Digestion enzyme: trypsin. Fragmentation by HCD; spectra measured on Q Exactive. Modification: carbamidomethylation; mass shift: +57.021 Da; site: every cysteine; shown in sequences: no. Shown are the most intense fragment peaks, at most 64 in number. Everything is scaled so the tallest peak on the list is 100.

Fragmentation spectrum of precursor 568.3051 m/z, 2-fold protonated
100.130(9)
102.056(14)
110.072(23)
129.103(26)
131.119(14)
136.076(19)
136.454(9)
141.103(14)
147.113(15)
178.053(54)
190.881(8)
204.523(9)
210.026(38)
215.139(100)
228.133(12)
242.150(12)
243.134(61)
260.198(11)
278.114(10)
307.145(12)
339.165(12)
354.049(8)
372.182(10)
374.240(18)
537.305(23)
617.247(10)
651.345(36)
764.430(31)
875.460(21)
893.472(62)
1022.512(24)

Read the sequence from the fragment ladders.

With a charge of 2+, the precursor at m/z 568.3051 amounts to 1134.596 Da as a neutral molecule.

y series | from C-terminus | start H2O + H+ (19.018):
y1 147.113: +128.095 = K
y2 260.198: +113.085 = L/I
y3 374.240: +114.042 = N
y4 537.305: +163.065 = Y
y5 651.345: +114.040 = N
y6 764.430: +113.085 = L/I
y7 893.472: +129.042 = E
y8 1022.512: +129.040 = a gap consistent with E
Remaining mass between the last y ion and MH+: 113.09 = L/I

With a proton (1.007) as the starting point, the b ladder from the N-terminus reads:
b2 243.134: +242.127 = possibly E + L/I, or K + N
b3 372.182: +129.048 = E

These steps get as far as L[129.040 Da]ELNYNLK, leaving the gaps open. I and L are not distinguished.

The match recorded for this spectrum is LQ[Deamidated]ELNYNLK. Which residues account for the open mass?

129.040 Da is Q[Deamidated], whose residues add up to 129.043.
Peptide mass: 1134.592 Da (calculated).

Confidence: 99%
Fragment annotation: imm. E at 102.06, y1-H2O at 129.10, imm. Y at 136.08, y1 at 147.11, a2 at 215.14, int LN at 228.13, b2 at 243.13, y2 at 260.20, int NY at 278.11, b3 at 372.18, y3 at 374.24, y4 at 537.31, y5 at 651.35, y6 at 764.43, y7-H2O at 875.46, y7 at 893.47, y8 at 1022.51